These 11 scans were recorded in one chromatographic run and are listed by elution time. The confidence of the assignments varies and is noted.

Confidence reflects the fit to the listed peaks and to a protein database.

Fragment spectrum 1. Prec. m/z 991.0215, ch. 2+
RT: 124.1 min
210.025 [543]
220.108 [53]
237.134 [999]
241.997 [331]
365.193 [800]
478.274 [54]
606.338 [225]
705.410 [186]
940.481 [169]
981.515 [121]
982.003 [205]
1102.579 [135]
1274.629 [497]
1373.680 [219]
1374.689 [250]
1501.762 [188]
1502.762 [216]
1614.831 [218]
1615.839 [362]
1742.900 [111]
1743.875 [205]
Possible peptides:
1. VHQLQVGDQSNVSGILER as its M+2 isotope (prob. 90%)
Chemical formula: C83H139N27O29
Matched intensity: 78%
Residues whose order the peaks leave open: G7-D8, Q9-R18
Matched peaks: 237.13: b2, 365.19: b3, 478.27: b4, 606.34: b5, 705.41: b6, 940.48: y17++, 981.52: prec-NH3++, 1102.58: y10, 1274.63: y12, 1373.68: y13, 1374.69: b13-H2O, 1501.76: y14, 1502.76: y14 isotope, 1614.83: y15, 1615.84: y15 isotope, 1742.90: y16

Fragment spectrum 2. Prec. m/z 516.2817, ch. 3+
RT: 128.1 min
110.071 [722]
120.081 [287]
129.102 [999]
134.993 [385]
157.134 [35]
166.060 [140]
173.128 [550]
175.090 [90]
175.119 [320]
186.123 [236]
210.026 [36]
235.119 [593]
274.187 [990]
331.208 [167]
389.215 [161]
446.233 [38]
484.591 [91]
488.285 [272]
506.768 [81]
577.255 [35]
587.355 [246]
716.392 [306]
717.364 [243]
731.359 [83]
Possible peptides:
1. MASKELGIEVVDVR as its M+1 isotope (prob. 90%)
2. M(+15.99)AAKELGIEVVDVR as its M+1 isotope (prob. 5%)
More than one peptide fits the precursor and some of the fragments.
Chemical formula: C66H116N18O22S
Matched intensity: 37%
Residues whose order the peaks leave open: M1-G7
Matched peaks (best match): 175.09: a2, 175.12: y1, 274.19: y2, 389.22: y3, 488.29: y4, 587.36: y5, 716.39: y6, 717.36: b7

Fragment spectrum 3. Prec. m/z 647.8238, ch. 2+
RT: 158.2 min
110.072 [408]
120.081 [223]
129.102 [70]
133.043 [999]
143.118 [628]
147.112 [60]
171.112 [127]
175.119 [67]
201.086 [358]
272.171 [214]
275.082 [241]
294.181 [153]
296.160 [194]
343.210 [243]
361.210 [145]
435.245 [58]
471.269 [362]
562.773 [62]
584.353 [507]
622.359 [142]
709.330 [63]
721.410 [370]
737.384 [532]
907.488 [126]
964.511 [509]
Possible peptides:
1. GLC(+57.02)GGLN(+0.98)TNLFK (prob. 95%)
Chemical formula: C56H91N15O18S
Error: -4.4 ppm
Matched intensity: 56%
Residues whose order the peaks leave open: G1-L2, G5-L6, T8-L10
Matched peaks: 120.08: Imm-F, 129.10: y1-H2O, 133.04: Imm-C(cam), 143.12: a2, 147.11: y1, 171.11: b2, 275.08: int. C(+57.02)GG, 294.18: y2, 562.77: y10++, 622.36: y5, 737.38: y6, 907.49: y8, 964.51: y9

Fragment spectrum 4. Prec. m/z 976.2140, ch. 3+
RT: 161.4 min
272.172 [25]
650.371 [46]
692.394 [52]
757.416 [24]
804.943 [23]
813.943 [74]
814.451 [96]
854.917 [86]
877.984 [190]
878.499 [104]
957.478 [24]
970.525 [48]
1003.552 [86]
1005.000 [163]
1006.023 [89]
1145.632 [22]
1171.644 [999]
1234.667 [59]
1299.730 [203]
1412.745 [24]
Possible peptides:
1. ATGVGLHSGEKVYLTLKPAPVDTGIVFR as its M+1 isotope (prob. 60%)
Matched peaks: 650.37: y12++, 692.39: y6, 804.94: b16-H2O++, 813.94: b16++, 814.45: b16++ isotope, 877.98: b17++, 1003.55: y9, 1145.63: y21++, 1171.64: y11, 1299.73: y12, 1412.75: b14

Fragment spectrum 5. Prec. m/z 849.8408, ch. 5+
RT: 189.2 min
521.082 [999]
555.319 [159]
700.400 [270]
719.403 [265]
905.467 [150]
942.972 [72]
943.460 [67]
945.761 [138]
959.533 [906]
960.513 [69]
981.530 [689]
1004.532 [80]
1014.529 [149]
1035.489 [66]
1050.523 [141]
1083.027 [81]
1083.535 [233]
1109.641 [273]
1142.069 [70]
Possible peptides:
1. LVPKGDSTEVTYQVHTEPGGSVPAMVANKFVVDAPFNTLK as its M+2 isotope (prob. 55%)
Matched peaks: 719.40: y6, 905.47: y8, 942.97: b17++, 981.53: y18++, 1004.53: y9, 1083.03: b21-H2O++, 1083.54: b21-NH3++

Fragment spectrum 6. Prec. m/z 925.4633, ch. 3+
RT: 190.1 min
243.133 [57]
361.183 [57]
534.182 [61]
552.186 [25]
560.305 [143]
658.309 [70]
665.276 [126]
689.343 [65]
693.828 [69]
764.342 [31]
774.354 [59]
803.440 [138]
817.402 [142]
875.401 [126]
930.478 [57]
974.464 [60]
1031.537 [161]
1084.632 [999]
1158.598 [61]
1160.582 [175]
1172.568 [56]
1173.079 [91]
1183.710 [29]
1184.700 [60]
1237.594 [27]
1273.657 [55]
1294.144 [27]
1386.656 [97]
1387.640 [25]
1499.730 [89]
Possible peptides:
1. GIDAAANELHAPPEIFASSYRVC(+57.02)QR as its M+2 isotope (prob. 35%)
2. FAAAQAC(+57.02)GLVPVLC(+57.02)VGETLEQREAGK (prob. 20%)
More than one peptide fits the precursor and some of the fragments.
Matched peaks (best match): 693.83: b14++, 974.46: b10-H2O, 1160.58: b12, 1173.08: y20++, 1386.66: b14, 1499.73: b15

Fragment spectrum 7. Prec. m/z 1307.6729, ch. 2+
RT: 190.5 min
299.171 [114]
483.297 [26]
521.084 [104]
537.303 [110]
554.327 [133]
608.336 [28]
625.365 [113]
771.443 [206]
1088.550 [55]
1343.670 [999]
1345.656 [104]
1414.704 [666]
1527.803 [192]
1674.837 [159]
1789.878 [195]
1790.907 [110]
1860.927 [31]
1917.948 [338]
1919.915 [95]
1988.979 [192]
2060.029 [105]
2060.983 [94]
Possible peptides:
1. QAVIAAAAGADFIAPSAAMDGQVQAIR as its M+1 isotope (prob. 99%)
Chemical formula: C113H185N33O36S
Matched intensity: 88%
Residues whose order the peaks leave open: Q1-V3, I4-A5, P15-A17, A18-D20, G21-R27
Matched peaks: 299.17: b3, 483.30: b5, 537.30: b6-NH3, 554.33: b6, 608.34: b7-NH3, 625.37: b7, 771.44: y7, 1088.55: y10, 1343.67: y13, 1414.70: y14, 1527.80: y15, 1674.84: y16, 1789.88: y17, 1860.93: y18, 1917.95: y19, 1988.98: y20, 2060.03: y21

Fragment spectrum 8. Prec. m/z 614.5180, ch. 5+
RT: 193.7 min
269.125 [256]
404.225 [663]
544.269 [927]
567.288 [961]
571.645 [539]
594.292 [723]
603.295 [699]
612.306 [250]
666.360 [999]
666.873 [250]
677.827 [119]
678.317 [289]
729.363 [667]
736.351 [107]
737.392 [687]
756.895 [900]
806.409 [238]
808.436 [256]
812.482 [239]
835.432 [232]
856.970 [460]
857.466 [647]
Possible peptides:
1. KQATDPGHVSTTMPGNIVDVLVKEGDMVK as its M+2 isotope (prob. 45%)
2. KQASEPGHISTSMPGNIVDVLVKEGDMVK as its M+2 isotope (prob. 40%)
More than one peptide fits the precursor and some of the fragments.
Matched peaks (best match): 269.13: int. PGN, 544.27: b5, 571.65: y16+++, 603.30: b12-H2O++, 612.31: b12++, 666.36: y12++, 677.83: b13++, 678.32: y6, 806.41: y7, 808.44: y15++, 856.97: y16++, 857.47: y16++ isotope

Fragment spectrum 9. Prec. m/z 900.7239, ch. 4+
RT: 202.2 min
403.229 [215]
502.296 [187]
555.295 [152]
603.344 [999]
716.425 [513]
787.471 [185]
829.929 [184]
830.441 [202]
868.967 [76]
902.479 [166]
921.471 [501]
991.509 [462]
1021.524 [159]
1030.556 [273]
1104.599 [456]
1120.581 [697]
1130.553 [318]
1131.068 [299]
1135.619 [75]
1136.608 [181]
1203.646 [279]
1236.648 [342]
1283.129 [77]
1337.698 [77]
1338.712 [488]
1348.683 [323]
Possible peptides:
1. LKDKNLDLIVANDVANPSIGFNSEENALTVIDR as its M+2 isotope (prob. 70%)
2. LKDKNLDLIVANDVANPSIGFN(+0.98)SEENALTVIDR as its M+1 isotope (prob. 5%)
Either deamidation, or the instrument picked a heavier isotope.
Matched peaks (best match): 403.23: y3, 502.30: y4, 603.34: y5, 716.43: y6, 787.47: y7, 868.97: b16++, 1030.56: y9, 1131.07: y21++

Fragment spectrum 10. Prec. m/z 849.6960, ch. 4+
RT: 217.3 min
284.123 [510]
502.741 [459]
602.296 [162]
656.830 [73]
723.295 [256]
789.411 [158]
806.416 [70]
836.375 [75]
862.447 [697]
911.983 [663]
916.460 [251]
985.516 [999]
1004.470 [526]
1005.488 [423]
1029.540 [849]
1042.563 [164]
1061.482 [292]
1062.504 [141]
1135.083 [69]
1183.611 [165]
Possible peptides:
1. SLGGIKDMGGLPDALFVIDVDHERIAITEANK as its M+1 isotope (prob. 60%)
Matched peaks: 284.12: int. PDA, 656.83: b14++, 789.41: y21+++, 862.45: y15++, 911.98: y16++, 916.46: b10, 985.52: y17++, 1029.54: b11, 1135.08: y20++, 1183.61: y21++

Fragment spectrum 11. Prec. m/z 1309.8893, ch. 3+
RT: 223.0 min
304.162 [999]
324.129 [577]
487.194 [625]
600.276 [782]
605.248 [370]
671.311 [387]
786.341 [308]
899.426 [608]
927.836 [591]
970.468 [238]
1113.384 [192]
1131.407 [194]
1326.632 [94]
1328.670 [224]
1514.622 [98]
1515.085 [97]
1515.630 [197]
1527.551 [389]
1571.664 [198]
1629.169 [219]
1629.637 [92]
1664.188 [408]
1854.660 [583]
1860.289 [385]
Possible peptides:
1. AHDYIADLADQLNLIEYN(+0.98)PDDGGHYYDDDEGDER (prob. 55%)
2. AHDYIADLADQLNLIEYNPDDGGHYYDDDEGDER as its M+1 isotope (prob. 30%)
Either deamidation, or the instrument picked a heavier isotope.
Matched peaks (best match): 304.16: y2, 324.13: b3, 487.19: b4, 600.28: b5, 605.25: y5, 671.31: b6, 786.34: b7, 899.43: b8, 927.84: y16++, 970.47: b9, 1113.38: y9, 1131.41: y19++, 1326.63: b12, 1515.09: y26++, 1527.55: y13, 1571.66: y27++, 1629.17: y28++, 1854.66: y16, 1860.29: y32++

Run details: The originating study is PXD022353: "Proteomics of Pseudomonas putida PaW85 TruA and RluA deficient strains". The sample material stems from Pseudomonas putida KT2440. The sample: strain: PaW85 (KT2440 isogenic); material: whole cells; genotype: truA deletion; medium: M9 glucose + casamino acids; time: mid-log phase. Protease: trypsin. The instrument in this experiment was LTQ Orbitrap XL.